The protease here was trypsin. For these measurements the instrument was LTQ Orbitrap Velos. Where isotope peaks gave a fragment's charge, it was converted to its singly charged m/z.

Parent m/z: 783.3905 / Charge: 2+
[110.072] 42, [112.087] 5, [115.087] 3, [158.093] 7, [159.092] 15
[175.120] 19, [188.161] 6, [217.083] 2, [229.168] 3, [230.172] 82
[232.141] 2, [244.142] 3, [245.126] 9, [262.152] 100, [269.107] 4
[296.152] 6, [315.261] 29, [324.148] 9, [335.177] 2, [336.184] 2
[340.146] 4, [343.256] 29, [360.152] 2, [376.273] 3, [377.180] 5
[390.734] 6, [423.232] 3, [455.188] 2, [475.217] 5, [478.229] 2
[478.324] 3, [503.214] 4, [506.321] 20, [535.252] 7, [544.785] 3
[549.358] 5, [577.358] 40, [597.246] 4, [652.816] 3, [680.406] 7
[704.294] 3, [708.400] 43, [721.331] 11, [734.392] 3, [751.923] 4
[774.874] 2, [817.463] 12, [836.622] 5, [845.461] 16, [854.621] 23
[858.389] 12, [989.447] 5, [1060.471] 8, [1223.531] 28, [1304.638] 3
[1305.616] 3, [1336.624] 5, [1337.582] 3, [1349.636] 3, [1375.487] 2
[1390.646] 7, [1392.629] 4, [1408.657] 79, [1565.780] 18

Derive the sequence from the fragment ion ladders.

Precursor m/z 783.3905 at 2+ works out to 1564.766 Da neutral mass.

y ladder, starting at 19.018 for water plus a proton, read from the C-terminus:
y1 175.120: +156.102 = R
y2 262.152: +87.032 = S
y3 377.180: +115.028 = D
y4 478.229: +101.049 = T
y5 535.252: +57.023 = G
y6 721.331: +186.079 = W
y7 858.389: +137.058 = H
y9 1060.471: +202.082 = a gap that could be A + M, or T + T
y10 1223.531: +163.060 = Y
Between the last y ion and the whole peptide (MH+): 342.24 = L/I with the terminal +229.16

b series from the N-terminal end, starting value H+ (1.007):
b1 343.256: +342.249 = L/I with the terminal +229.16
b2 506.321: +163.065 = Y
b3 577.358: +71.037 = A
b4 708.400: +131.042 = M
b5 845.461: +137.061 = H
b 1304.638: +459.177 = an unread stretch
Mass difference, last b ion to MH+ minus H2O: 243.13 = a gap that could be R + S

Answer: the peptide is [+229.1629]-IYAMHWGTDSR, with calculated mass 1564.766 Da. The mass differences alone cannot distinguish L from I.

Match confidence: very strong, 99%
Ion assignments: immonium H at 110.072; immonium R-NH3 at 112.087; y1-NH3 at 158.093; immonium W at 159.092; y1 at 175.120; TD internal at 217.083; whole tag at 230.172; y2-H2O at 244.142; y2-NH3 at 245.126; y2 at 262.152; MH internal at 269.107; HW-CO internal at 296.152; a1 at 315.261; HW internal at 324.148; AMH internal at 340.146; b1 at 343.256; y3-NH3 at 360.152; y3 at 377.180; b5++ at 423.232; MHW internal at 455.188; y4 at 478.229; a2 at 478.324; YAMH internal at 503.214; b2 at 506.321; y5 at 535.252; b7++ at 544.785; a3 at 549.358; b3 at 577.358; b9++ at 652.816; a4 at 680.406; b4 at 708.400; y6 at 721.331; precursor-NH3++ at 774.874; a5 at 817.463; b5 at 845.461; y7 at 858.389; y9 at 1060.471; y10 at 1223.531; b9 at 1304.638; precursor at 1565.780